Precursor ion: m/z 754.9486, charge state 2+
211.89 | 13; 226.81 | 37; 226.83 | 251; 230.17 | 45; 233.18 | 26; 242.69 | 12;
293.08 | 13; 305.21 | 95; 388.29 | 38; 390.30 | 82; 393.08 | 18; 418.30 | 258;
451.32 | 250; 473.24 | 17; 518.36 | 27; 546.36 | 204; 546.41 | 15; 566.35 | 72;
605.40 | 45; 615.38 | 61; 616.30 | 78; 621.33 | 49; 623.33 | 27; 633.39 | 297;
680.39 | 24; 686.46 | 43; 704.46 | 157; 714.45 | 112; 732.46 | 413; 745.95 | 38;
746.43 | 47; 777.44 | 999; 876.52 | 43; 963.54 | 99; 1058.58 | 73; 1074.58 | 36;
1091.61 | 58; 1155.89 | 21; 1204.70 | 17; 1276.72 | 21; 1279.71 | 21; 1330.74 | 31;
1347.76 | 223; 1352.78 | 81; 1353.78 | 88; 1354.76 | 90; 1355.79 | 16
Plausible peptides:
1. (tmtpro)-LQSVPNDK(tmtpro) - 99%
PTMs: a TMTpro tag on the N-terminus and a TMTpro tag on K8
Error: -1.9 ppm
Matched intensity: 72%
Bonds covered: 7 of 7
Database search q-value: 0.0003
Source protein: UDP-N-acetylmuramoyl-L-alanyl-D-glutamate--2,6-diaminopimelate ligase (murE, Q6MIF4)
Location: 338-345
Interpreted peaks: 451.32 (y1) | 566.35 (y2) | 680.39 (y3) | 777.44 (y4) | 876.52 (y5) | 963.54 (y6) | 1091.61 (y7) | 418.30 (b1) | 546.36 (b2) | 633.39 (b3) | 732.46 (b4) | 1058.58 (b7) | 1074.58 (y7-NH3) | 615.38 (b3-H2O) | 714.45 (b4-H2O) | 390.30 (a1) | 518.36 (a2) | 605.40 (a3) | 704.46 (a4) | 746.43 (p-NH3 2+) | 305.21 (tag ion)

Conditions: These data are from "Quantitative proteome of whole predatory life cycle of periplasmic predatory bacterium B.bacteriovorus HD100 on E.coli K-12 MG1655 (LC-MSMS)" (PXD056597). Species sampled: Bdellovibrio bacteriovorus HD100. Sample details: strain: HD100 and K-12 MG1655; material: cell pellet; genotype: wild type; medium: Ca/HEPES buffer. Protease for the digest: trypsin. Run on Orbitrap Fusion Lumos.